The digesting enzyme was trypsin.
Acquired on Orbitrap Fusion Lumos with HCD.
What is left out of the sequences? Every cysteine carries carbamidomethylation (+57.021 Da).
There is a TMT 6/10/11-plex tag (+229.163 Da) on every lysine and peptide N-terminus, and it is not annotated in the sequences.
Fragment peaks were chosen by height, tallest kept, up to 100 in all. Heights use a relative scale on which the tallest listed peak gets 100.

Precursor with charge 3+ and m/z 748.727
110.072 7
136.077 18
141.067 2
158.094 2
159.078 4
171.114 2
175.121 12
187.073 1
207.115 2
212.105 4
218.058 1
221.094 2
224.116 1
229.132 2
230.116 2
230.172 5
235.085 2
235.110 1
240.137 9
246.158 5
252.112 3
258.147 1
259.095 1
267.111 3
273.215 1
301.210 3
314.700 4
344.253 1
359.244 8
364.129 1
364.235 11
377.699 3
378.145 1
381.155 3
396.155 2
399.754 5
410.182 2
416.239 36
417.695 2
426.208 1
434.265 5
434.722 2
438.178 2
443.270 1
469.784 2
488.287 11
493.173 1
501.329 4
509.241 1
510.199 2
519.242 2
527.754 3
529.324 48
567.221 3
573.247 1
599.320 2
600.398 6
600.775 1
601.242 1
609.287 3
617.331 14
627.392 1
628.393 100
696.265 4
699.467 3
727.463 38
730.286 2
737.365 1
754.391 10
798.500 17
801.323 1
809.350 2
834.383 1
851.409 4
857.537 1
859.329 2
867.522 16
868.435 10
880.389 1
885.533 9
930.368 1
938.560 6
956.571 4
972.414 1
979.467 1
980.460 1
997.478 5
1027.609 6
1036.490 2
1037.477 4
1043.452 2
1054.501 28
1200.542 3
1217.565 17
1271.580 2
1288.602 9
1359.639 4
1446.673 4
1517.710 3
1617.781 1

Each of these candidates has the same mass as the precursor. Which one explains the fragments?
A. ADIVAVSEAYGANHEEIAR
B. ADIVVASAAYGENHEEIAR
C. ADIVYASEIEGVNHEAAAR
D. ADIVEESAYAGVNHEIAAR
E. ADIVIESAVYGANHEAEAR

It is B, ADIVVASAAYGENHEEIAR. A count of matched b and y ions gives 17 for A, 27 for B, 6 for C, 6 for D and 6 for E.

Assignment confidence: firm
Annotation: 110.072 imm. H; 136.077 imm. Y; 141.067 internal-AS-18; 158.094 y1-17; 159.078 internal-AS; 171.114 internal-VA; 175.121 y1; 187.073 internal-GE; 207.115 internal-AY-28; 212.105 internal-ASA-18; 221.094 internal-YG; 224.116 internal-NH-28; 229.132 y2-17; 230.116 internal-ASA; 230.172 intact tag; 235.110 internal-AY; 240.137 internal-VAS-18; 246.158 y2; 252.112 internal-NH; 258.147 internal-VAS; 259.095 internal-EE; 267.111 internal-HE; 273.215 a1; 301.210 b1; 359.244 y3; 377.699 y6(2+); 378.145 internal-HEE-18; 381.155 internal-ENH; 396.155 internal-HEE; 416.239 b2; 426.208 y7-17(2+); 434.722 y7(2+); 438.178 internal-GENH; 488.287 y4; 501.329 a3; 509.241 internal-HEEI; 510.199 internal-ENHE; 519.242 y9-17(2+); 527.754 y9(2+); 529.324 b3; 599.320 y5-18; 600.398 a4; 600.775 y10-17(2+); 609.287 y10(2+); 617.331 y5; 628.393 b4; 699.467 a5; 727.463 b5; 737.365 y6-17; 754.391 y6; 798.500 b6; 851.409 y7-17; 857.537 a7; 867.522 b7-18; 868.435 y7; 885.533 b7; 938.560 b8-18; 956.571 b8; 979.467 y8-18; 980.460 y8-17; 997.478 y8; 1027.609 b9; 1036.490 y9-18; 1037.477 y9-17; 1054.501 y9; 1200.542 y10-17; 1217.565 y10; 1271.580 y11-17; 1288.602 y11; 1359.639 y12; 1446.673 y13; 1517.710 y14